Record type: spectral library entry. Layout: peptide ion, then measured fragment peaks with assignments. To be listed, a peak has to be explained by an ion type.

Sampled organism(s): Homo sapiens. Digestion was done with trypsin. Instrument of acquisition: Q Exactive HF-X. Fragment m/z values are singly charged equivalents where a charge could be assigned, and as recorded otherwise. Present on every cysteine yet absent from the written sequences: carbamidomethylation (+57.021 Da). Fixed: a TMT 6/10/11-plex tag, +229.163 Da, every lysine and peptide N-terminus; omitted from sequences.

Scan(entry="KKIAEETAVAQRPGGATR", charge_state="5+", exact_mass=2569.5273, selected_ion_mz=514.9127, moz=np.array([112.087,158.093,175.119,230.171,279.654,461.248,511.513,511.713,558.301,896.471,913.498,916.693,944.689,1012.567,1057.773,1083.604,1128.811,1184.650,1229.858,1257.851,1313.693,1358.900,1386.896,1459.948,1469.935,1487.943,1513.775,1558.982,1658.049,2013.242]), relInt=np.array([15,13,60,100,10,16,16,11,76,14,35,13,18,38,14,28,22,25,24,42,15,27,64,18,16,95,19,87,20,15]), assignment=["imm. R-NH3","y1-NH3","y1","intact tag","y6^2","y5","prec-NH3^5","prec-NH3^5 M+1","y6","y9-NH3","y9","a2","b2","y10","b3","y11","b4","y12","a5","b5","y13","a6","b6","a7","b7-H2O","b7","y15","b8","b9","b12"])
How sure: 99%

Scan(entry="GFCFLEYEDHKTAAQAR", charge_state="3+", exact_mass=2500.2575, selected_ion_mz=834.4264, moz=np.array([102.055,110.071,112.087,120.081,133.043,136.076,158.093,175.119,230.171,246.157,259.198,280.112,287.192,308.107,374.216,406.266,434.261,445.253,516.290,566.297,594.292,617.338,713.366,741.361,826.451,854.446,974.597,983.488,1094.632,1111.656,1146.552,1226.684,1275.595,1390.621,1518.790,1647.832,1760.917,1884.940,1967.979,1985.992,2057.028,2128.066,2256.121,2501.272]), relInt=np.array([4,13,3,12,3,10,4,30,52,5,4,3,14,6,4,10,12,6,7,7,20,16,11,22,4,14,12,24,6,100,5,12,5,24,12,6,5,6,3,3,6,3,6,84]), assignment=["imm. E","imm. H","imm. R-NH3","imm. F","imm. C(cam)","imm. Y","y1-NH3","y1","intact tag","y2","a1","int(FC-CO)","b1","int(FC)","y3","a2","b2","y4","y5","a3","b3","y6","a4","b4","a5","b5","y7","b6","y8-NH3","y8","b7","y9","b8","b9","y11","y12","y13","b11","b12-H2O","b12","b13","b14","b15","prec"])
How sure: 99%

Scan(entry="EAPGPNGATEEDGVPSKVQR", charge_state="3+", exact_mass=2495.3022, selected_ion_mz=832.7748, moz=np.array([102.055,155.082,175.120,212.104,230.171,231.098,269.125,303.178,331.219,359.214,366.178,402.257,423.200,430.251,494.237,527.305,542.354,584.326,641.420,767.427,769.480,795.422,852.444,895.485,923.481,926.566,943.592,1006.510,1024.529,1042.660,1099.682,1153.578,1197.683,1214.709,1343.753,1397.641,1454.663,1472.794,1553.731,1573.843,1701.902,1895.984,1912.998,1970.020,2050.054,2067.073,2138.109,2496.314]), relInt=np.array([3,3,19,6,39,4,4,4,15,46,5,17,3,57,2,5,3,33,4,3,3,17,42,4,15,23,97,6,4,6,100,5,3,16,15,12,5,9,3,12,8,3,10,9,11,36,6,88]), assignment=["imm. E","int(PG)","y1","int(PN)","intact tag","int(TE)","int(GPN)","y2","a1","b1","int(PGPN)","a2","int(PGPNG)","b2","int(PGPNGA)","b3","int(PSK)","b4","int(VPSK)","a6","int(PSKVQ)","b6","b7","a8","b8","y6-NH3","y6","b9-H2O","b9","y7","y8","b10","y9-NH3","y9","y10","b12","b13","y11","b14","y12","y14","y16-NH3","y16","y17","y18-NH3","y18","y19","prec"])
How sure: 99%

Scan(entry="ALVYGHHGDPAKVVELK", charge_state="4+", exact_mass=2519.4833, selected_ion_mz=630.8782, moz=np.array([102.055,110.072,136.076,167.093,195.088,230.171,273.213,301.208,310.116,376.277,386.298,414.293,485.366,489.361,513.361,526.357,618.405,625.427,676.426,717.474,733.448,816.543,842.512,853.540,870.507,979.571,1007.567,1064.588,1161.604,1173.801,1179.615,1341.892,1456.921,1513.941,1651.001]), relInt=np.array([4,100,10,6,9,56,4,10,16,21,3,21,3,14,23,5,11,3,15,10,33,6,21,4,20,6,4,5,4,5,17,86,5,24,20]), assignment=["imm. E","imm. H","imm. Y","int(GH-CO)","int(GH)","intact tag","a1","b1","int(HGD)","y1","a2","b2","a3","y2","b3","int(PAK)","y3","int(PAKV)","b4","y4","b5","y5","a6","int(PAKVVE)","b6","a7","b7","b8","b9-H2O","y6","b9","y8","y9","y10","y11"])
How sure: 99%